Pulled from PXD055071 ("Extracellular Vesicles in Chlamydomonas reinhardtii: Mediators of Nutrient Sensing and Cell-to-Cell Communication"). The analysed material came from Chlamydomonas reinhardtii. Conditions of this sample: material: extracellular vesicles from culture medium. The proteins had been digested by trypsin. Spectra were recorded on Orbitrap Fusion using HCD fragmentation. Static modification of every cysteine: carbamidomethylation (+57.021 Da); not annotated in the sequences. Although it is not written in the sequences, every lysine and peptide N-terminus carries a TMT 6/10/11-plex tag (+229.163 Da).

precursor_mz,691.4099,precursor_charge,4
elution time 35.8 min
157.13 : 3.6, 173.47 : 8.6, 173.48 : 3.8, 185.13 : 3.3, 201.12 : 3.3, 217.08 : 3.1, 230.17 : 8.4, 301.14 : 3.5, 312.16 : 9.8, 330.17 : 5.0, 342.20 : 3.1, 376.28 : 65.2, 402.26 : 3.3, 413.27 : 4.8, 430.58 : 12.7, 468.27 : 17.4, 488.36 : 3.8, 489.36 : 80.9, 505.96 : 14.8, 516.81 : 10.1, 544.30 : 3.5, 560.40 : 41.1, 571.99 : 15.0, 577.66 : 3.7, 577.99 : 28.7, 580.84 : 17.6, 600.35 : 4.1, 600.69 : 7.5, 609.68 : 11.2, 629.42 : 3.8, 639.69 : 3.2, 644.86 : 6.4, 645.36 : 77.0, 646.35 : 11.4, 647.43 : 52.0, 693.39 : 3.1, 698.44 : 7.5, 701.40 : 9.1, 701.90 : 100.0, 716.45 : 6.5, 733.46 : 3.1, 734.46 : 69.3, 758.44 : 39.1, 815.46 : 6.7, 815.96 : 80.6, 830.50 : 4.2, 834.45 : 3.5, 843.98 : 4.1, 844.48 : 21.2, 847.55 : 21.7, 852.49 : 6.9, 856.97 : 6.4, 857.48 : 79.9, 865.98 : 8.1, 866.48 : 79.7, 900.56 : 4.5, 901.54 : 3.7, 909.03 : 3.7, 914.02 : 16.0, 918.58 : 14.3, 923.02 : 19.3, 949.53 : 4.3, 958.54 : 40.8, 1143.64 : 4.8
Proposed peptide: TKDTGAQELLDTLALSSAIK (prob. 0.99)
Mods: only the fixed ones | Error: +2.1 ppm | Share of listed intensity explained: 79% | Bonds covered: 15 of 19 | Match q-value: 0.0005 | Residues the ladder does not order: T1-D3, T4-A6
Labelled peaks: 701.90 b9^2+; 489.36 y2; 815.96 b11^2+; 857.48 b12-18^2+; 866.48 b12^2+; 645.36 b8^2+; 734.46 y5; 376.28 y1; 647.43 y4; 560.40 y3; 958.54 b14^2+; 758.44 b10^2+; 847.55 y6; 923.02 b13^2+; 580.84 b7^2+; 914.02 b13-18^2+; 918.58 y7; 516.81 b6^2+; 312.16 internal-LDT-18; 230.17 cleaved tag; 716.45 y5-18; 330.17 internal-LDT; 1143.64 b7-17; 949.53 b14-18^2+; 629.42 y4-18; 157.13 internal-LA-28; 185.13 internal-LA; 201.12 internal-LS; 402.26 b3^2+; 217.08 internal-DT; 693.39 b9-17^2+; 342.20 internal-LLD